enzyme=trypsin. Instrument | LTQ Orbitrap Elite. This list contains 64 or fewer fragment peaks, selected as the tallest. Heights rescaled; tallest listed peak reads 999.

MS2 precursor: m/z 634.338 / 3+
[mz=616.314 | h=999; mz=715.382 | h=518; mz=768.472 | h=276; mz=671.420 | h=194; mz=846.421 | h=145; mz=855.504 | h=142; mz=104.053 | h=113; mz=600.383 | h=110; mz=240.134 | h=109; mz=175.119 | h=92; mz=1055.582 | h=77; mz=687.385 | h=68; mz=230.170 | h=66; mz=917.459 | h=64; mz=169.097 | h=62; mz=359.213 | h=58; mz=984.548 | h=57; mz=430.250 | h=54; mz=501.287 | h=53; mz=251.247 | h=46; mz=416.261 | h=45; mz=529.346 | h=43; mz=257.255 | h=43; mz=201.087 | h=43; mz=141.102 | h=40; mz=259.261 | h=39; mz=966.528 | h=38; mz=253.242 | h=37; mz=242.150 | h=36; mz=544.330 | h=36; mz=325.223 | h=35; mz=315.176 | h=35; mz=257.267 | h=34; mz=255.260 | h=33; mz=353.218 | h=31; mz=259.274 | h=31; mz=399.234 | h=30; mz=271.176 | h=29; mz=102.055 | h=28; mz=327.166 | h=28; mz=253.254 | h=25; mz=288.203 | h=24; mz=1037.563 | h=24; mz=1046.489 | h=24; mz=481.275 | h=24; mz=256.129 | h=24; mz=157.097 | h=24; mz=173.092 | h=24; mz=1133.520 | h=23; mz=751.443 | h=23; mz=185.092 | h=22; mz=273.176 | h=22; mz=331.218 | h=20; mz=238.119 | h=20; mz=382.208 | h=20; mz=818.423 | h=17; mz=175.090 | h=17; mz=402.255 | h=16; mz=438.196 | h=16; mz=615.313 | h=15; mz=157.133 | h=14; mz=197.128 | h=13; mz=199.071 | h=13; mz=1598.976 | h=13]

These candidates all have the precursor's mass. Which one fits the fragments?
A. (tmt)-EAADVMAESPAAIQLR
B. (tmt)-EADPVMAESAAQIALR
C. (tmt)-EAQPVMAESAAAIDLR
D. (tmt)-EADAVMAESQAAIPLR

Answer A: (tmt)-EAADVMAESPAAIQLR.

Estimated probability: 0.99
Fragment assignments:
| m/z | ion |
|---|---|
| 102.055 | imm(E) |
| 104.053 | imm(M) |
| 141.102 | PA-CO internal |
| 157.097 | SP-CO internal |
| 169.097 | PA internal |
| 173.092 | AE-CO internal |
| 175.119 | y1 |
| 185.092 | SP internal |
| 201.087 | AE internal |
| 230.170 | cleaved tag |
| 238.119 | SPA-H2O internal |
| 240.134 | PAA internal |
| 242.150 | IQ internal |
| 256.129 | SPA internal |
| 271.176 | y2-NH3 |
| 288.203 | y2 |
| 327.166 | SPAA internal |
| 331.218 | a1 |
| 353.218 | PAAI internal |
| 359.213 | b1 |
| 399.234 | y3-NH3 |
| 402.255 | a2 |
| 416.261 | y3 |
| 430.250 | b2 |
| 481.275 | PAAIQ internal |
| 501.287 | b3 |
| 529.346 | y4 |
| 600.383 | y5 |
| 616.314 | b4 |
| 671.420 | y6 |
| 687.385 | a5 |
| 715.382 | b5 |
| 751.443 | y7-NH3 |
| 768.472 | y7 |
| 818.423 | a6 |
| 846.421 | b6 |
| 855.504 | y8 |
| 917.459 | b7 |
| 966.528 | y9-H2O |
| 984.548 | y9 |
| 1055.582 | y10 |